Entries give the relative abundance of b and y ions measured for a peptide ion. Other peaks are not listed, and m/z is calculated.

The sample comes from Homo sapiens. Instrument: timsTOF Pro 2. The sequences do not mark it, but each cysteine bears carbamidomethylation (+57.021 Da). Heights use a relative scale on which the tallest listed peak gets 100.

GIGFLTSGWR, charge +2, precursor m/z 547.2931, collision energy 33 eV
	228.134; 58 <b3>
	361.198; 41 <y2>
	375.203; 61 <b4>
	418.220; 45 <y3>
	505.252; 81 <y4>
	606.299; 46 <y5>
	676.366; 26 <b7>
	719.383; 100 <y6>
	866.452; 27 <y7>
	923.473; 91 <y8>

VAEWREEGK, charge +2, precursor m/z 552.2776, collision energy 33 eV
	300.155; 63 <b3>
	618.321; 23 <y5>
	642.336; 55 <b5>
	804.400; 88 <y6>
	900.421; 39 <b7>
	933.442; 100 <y7>
	957.442; 28 <b8>
	1004.480; 40 <y8>

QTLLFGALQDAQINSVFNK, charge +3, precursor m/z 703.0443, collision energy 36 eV
	456.282; 71 <b4>
	507.293; 100 <y4>
	594.325; 56 <y5>
	708.367; 21 <y6>
	731.409; 53 <b7>
	821.452; 95 <y7>
	844.493; 34 <b8>
	949.510; 65 <y8>
	1020.547; 86 <y9>

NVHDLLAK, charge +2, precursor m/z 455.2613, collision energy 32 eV
	331.234; 56 <y3>
	444.318; 52 <y4>
	466.204; 100 <b4>
	559.345; 58 <y5>
	579.289; 48 <b5>
	692.373; 23 <b6>
	696.404; 59 <y6>

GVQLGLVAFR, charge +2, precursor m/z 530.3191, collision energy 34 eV
	393.224; 40 <y3>
	492.293; 35 <y4>
	605.377; 65 <y5>
	662.398; 100 <y6>
	775.482; 49 <y7>
	903.541; 57 <y8>

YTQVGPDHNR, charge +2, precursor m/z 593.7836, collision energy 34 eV
	289.162; 38 <y2>
	393.177; 18 <b3>
	426.221; 48 <y3>
	492.245; 36 <b4>
	541.248; 42 <y4>
	638.300; 31 <y5>
	695.322; 100 <y6>
	794.390; 67 <y7>
	922.449; 5 <y8>
	1012.448; 18 <b9>

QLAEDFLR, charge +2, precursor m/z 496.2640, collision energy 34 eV
	242.150; 2 <b2>
	288.203; 11 <y2>
	313.187; 1 <b3>
	435.271; 46 <y3>
	550.298; 36 <y4>
	679.341; 51 <y5>
	750.378; 100 <y6>
	863.462; 14 <y7>

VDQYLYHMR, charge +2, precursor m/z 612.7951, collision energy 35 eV
	215.103; 13 <b2>
	306.159; 26 <y2>
	343.161; 29 <b3>
	443.218; 37 <y3>
	506.225; 13 <b4>
	606.282; 75 <y4>
	619.309; 16 <b5>
	719.366; 100 <y5>
	882.429; 12 <y6>
	919.431; 11 <b7>
	1010.488; 41 <y7>
	1125.515; 45 <y8>

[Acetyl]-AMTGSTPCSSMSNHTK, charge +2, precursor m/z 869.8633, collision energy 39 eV
	385.219; 100 <y3>
	403.165; 57 <b4>
	490.197; 60 <b5>
	499.262; 11 <y4>
	804.367; 28 <y7>
	848.328; 57 <b8>
	891.399; 65 <y8>
	1051.430; 23 <y9>
	1148.482; 43 <y10>
	1249.530; 26 <y11>
	1336.562; 40 <y12>
	1393.583; 44 <y13>
	1491.566; 66 <b14>
	1494.631; 22 <y14>

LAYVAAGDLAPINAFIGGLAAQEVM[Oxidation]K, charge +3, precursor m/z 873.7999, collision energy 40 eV
	348.192; 100 <b3>
	447.260; 55 <b4>
	510.263; 46 <y10++>
	518.297; 54 <b5>
	522.259; 72 <y4>
	566.805; 95 <y11++>
	589.334; 57 <b6>
	650.318; 67 <y5>
	721.355; 65 <y6>
	761.383; 50 <b8>
	792.392; 73 <y7>
	837.948; 70 <y16++>
	873.466; 54 <y17++>
	874.467; 70 <b9>
	905.476; 50 <y8>
	945.504; 40 <b10>
	962.498; 34 <y9>
	1019.519; 62 <y10>
	1042.557; 62 <b11>
	1132.603; 43 <y11>
	1340.721; 25 <b14>
	1487.789; 33 <b15>

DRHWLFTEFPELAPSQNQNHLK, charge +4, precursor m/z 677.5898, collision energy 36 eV
	272.135; 68 <b2>
	298.140; 100 <b4++>
	409.194; 24 <b3>
	478.741; 60 <b7++>
	511.299; 33 <y4>
	533.275; 32 <y9++>
	543.262; 91 <b8++>
	595.274; 28 <b4>
	616.796; 71 <b9++>
	665.322; 54 <b10++>
	708.358; 66 <b5>
	738.384; 45 <y13++>
	753.400; 74 <y6>
	855.426; 28 <b6>
	881.459; 43 <y7>
	956.474; 44 <b7>
	968.491; 20 <y8>
	1065.544; 44 <y9>
	1136.581; 30 <y10>
	1232.585; 45 <b9>